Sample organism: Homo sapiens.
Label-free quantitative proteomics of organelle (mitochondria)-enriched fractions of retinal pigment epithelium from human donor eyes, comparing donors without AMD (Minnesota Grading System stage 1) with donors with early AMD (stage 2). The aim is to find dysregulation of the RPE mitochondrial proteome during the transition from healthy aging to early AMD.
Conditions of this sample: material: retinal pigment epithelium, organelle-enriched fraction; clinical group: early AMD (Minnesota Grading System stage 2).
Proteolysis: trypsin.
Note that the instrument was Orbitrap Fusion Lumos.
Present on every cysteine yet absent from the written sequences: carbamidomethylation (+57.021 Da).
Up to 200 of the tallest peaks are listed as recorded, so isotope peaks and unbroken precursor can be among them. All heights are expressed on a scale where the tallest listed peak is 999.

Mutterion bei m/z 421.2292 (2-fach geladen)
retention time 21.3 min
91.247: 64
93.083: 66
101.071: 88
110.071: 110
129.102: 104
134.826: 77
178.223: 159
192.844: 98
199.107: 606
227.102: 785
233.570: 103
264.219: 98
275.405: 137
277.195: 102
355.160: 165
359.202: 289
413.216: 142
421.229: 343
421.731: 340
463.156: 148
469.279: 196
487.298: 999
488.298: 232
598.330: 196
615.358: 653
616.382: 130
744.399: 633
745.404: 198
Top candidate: PEQPSRK (prob. 0.90)
Chemical formula: C35H60N12O12
Explained intensity: 74%
Backbone bonds with an ion: 3 of 6
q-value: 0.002
Protein: Trans-Golgi network integral membrane protein 2 (TGOLN2, O43493)
Taxon: Homo sapiens
Measured neutral mass: 840.444 Da
Order not shown by the fragments: P4-K7
Peak labels:
y4 487.298
b2 227.102
y5 615.358
y6 744.399
a2 199.107
precursor^2 421.229
precursor^2+i 421.731
y4+i 488.298
y6+i 745.404
y5-NH3 598.330
b3 355.160
y1-H2O 129.102
Q immonium 101.071